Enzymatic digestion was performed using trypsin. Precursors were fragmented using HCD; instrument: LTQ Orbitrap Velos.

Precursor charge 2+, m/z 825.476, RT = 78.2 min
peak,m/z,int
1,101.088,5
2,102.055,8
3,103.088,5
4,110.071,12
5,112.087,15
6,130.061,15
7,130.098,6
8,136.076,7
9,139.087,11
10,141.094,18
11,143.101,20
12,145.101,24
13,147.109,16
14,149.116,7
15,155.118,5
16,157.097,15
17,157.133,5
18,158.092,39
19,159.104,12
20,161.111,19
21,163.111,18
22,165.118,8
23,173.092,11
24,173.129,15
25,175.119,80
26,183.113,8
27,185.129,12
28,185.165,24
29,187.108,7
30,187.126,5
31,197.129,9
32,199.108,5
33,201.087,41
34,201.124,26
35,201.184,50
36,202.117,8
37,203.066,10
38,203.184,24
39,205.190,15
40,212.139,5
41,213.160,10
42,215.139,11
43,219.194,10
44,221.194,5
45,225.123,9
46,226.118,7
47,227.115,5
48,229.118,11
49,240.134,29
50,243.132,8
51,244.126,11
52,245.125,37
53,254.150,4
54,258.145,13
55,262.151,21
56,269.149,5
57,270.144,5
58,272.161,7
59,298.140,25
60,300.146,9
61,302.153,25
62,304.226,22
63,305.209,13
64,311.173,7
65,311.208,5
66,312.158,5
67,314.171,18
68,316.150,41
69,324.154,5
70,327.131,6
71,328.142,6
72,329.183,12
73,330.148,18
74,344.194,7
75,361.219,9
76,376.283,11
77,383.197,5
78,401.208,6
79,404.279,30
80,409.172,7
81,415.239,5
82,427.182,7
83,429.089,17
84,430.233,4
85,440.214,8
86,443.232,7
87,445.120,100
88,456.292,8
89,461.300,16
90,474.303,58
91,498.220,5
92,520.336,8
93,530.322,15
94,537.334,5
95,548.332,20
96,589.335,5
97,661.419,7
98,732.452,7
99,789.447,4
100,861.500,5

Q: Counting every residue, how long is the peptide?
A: 13 amino acid residues.

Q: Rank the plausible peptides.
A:
  [+304.2054]-VGSIAELSDLVSR (prob. 90%)

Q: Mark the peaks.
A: 175.119: y1; 262.151: y2; 361.219: y3; 474.303: y4; 589.335: y5; 789.447: y7; 404.279: b1; 461.300: b2; 548.332: b3; 661.419: b4; 732.452: b5; 861.500: b6; 158.092: y1-NH3; 245.125: y2-NH3; 344.194: y3-NH3; 456.292: y4-H2O; 530.322: b3-H2O; 376.283: a1; 520.336: a3; 240.134: internal GSI-H2O; 254.150: internal SIA-H2O; 258.145: internal GSI; 272.161: internal SIA; 298.140: internal LSD-H2O; 314.171: internal IAE; 316.150: internal LSD; 329.183: internal GSIA; 401.208: internal SIAE; 102.055: Imm-E; 112.087: Imm-R-NH3; 305.209: whole tag

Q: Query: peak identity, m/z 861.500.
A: m/z 861.500 corresponds to b6, i.e. the first 6 residues (VGSIAE), charge 1+.

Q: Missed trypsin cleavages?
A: It has none.